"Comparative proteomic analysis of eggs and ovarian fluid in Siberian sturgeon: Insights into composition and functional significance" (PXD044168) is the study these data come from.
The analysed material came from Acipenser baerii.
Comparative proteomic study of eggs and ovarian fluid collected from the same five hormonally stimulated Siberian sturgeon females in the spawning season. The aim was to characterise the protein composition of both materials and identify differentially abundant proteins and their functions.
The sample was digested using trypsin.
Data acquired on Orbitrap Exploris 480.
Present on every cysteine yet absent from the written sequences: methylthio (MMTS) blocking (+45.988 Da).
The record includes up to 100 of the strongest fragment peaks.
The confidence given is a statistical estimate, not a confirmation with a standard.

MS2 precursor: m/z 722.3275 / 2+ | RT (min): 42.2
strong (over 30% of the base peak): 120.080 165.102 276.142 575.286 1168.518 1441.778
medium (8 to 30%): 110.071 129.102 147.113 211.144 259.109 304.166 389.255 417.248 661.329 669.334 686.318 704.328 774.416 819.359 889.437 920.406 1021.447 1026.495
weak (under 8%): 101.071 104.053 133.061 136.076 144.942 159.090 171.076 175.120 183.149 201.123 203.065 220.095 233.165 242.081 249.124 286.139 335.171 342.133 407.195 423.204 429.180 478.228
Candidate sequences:
  FQFTTDEPAMEK - 99%
Modifications: none | Chemical formula: C64H94N14O22S | Precursor mass error: +1.2 ppm | Intensity explained: 45% | Bond coverage: 8 of 11 | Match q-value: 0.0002 | Source protein: Ovochymase-2 (EOD39_12061, A0A444UM21) | Neutral mass: 1442.640 Da
Labelled peaks:
| m/z | ion |
|---|---|
| 120.08 | immonium F |
| 575.29 | y5 |
| 1021.45 | y9 |
| 920.41 | y8 |
| 704.33 | y6 |
| 259.11 | b2-NH3 |
| 819.36 | y7 |
| 129.10 | y1-H2O |
| 686.32 | y6-H2O |
| 147.11 | y1 |
| 101.07 | immonium Q |
| 407.20 | y3 |
| 429.18 | EPAM internal |
| 249.12 | FT internal |
| 423.20 | b3 |
| 478.23 | y4 |
| 104.05 | immonium M |